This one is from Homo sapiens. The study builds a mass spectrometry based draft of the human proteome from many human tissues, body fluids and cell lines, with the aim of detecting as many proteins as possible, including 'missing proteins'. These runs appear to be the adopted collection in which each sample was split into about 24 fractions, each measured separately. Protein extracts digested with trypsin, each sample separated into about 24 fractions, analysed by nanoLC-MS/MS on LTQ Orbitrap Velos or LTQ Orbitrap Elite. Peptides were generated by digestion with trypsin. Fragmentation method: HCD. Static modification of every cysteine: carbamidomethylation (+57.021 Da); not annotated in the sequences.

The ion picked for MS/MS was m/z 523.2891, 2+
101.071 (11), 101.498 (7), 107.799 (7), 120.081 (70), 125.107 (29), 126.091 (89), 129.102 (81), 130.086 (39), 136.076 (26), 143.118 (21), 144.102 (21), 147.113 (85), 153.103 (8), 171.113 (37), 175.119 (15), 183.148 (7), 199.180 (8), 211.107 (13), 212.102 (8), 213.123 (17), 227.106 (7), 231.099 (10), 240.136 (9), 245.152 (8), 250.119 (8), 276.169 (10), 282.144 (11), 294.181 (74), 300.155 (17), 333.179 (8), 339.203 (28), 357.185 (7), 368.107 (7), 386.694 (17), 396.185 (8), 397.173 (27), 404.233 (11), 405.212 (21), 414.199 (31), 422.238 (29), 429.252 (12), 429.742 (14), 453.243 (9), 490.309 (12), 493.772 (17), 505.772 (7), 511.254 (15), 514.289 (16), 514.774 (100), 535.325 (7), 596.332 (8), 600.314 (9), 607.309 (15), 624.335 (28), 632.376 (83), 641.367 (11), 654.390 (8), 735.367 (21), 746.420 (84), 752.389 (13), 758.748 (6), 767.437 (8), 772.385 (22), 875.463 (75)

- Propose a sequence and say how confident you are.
  1. [Acetyl]-KENPLQFK: near certain

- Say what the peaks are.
  y1 (147.113), y2 (294.181), y3 (422.238), y4 (535.325), y5 (632.376), y6 (746.420), y7 (875.463), b1 (171.113), b2 (300.155), b3 (414.199), b4 (511.254), b5 (624.335), b6 (752.389), y1-H2O (129.102), y1-NH3 (130.086), y2-H2O (276.169), y3-NH3 (405.212), b2-H2O (282.144), b3-H2O (396.185), b3-NH3 (397.173), b5-NH3 (607.309), b6-NH3 (735.367), a1 (143.118), precursor-NH3^2 (514.774), int(NP) (212.102), int(PLQ) (339.203), int(NPLQ) (453.243), imm. Q (101.071), imm. F (120.081)

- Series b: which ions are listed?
  b1, b2, b3, b4, b5 and b6.

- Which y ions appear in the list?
  y1, y2, y3, y4, y5, y6 and y7.